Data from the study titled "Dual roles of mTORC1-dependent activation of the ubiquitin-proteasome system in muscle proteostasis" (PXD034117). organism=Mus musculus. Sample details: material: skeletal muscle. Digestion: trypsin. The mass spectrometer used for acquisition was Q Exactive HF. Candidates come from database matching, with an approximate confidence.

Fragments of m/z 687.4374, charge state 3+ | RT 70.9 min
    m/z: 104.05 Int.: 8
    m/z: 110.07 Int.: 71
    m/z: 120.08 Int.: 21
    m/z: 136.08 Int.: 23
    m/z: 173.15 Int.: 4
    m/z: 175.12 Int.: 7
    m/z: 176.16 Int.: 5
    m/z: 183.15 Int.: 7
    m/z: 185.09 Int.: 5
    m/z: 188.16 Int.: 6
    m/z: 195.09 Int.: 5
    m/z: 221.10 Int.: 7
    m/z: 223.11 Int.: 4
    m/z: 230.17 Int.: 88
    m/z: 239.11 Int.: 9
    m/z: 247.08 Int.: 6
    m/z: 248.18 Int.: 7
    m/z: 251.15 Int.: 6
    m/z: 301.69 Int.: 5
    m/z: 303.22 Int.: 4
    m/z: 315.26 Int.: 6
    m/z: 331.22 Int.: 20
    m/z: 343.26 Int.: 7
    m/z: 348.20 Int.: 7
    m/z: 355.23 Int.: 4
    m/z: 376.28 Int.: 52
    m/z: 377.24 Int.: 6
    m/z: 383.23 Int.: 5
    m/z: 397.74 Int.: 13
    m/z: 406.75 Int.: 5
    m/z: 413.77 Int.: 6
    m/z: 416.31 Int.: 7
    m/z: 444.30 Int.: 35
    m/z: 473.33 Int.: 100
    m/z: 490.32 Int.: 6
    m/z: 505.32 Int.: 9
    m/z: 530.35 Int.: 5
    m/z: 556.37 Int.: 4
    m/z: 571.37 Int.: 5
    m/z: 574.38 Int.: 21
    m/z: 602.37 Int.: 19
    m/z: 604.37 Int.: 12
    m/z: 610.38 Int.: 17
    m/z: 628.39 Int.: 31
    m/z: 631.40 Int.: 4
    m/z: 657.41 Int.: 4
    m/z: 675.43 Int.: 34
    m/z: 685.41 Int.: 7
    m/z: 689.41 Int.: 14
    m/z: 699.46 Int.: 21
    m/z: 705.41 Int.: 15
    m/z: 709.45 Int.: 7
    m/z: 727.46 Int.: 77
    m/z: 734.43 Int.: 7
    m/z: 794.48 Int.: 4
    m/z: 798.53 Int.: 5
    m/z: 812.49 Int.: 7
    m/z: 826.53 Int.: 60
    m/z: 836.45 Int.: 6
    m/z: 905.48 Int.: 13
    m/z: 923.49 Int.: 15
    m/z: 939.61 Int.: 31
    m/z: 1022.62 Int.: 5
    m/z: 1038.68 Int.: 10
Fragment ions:
y1 376.28
y2 473.33
y3 574.38
y4 675.43
y5 812.49
y5^2 406.75
y7 1022.62
b1 331.22
b2 444.30
b4 628.39
b5 727.46
b6 826.53
b7 939.61
b8 1038.68
y3-H2O 556.37
y4-H2O 657.41
y5-H2O^2 397.74
b4-H2O 610.38
b5-H2O 709.45
a1 303.22
a2 416.31
a5 699.46
a6 798.53
PS internal 185.09
HT-H2O internal 221.10
HT internal 239.11
LH internal 251.15
PLH internal 348.20
PSVV internal 383.23
imm H 110.07
cleaved tag 230.17
ID: (+229.16)-TLPSVVLVPLHTTPK(+229.16)
Reliability: 99%
Elemental formula: C91[13C]8H168N20[15N]2O24
Monoisotopic mass: 2059.2811 Da
Bond coverage: 12 of 14
Taxon: Mus musculus
Observed mass: 2059.290 Da
Probable co-eluting peptide: (+229.16)-FLNTMSVYSVSPEK(+229.16) (3+, m/z 687.38): b2 490.32, y2 505.32, y3 602.37, b3 604.37, y4 689.41, b4 705.41, b5 836.45, b6 923.49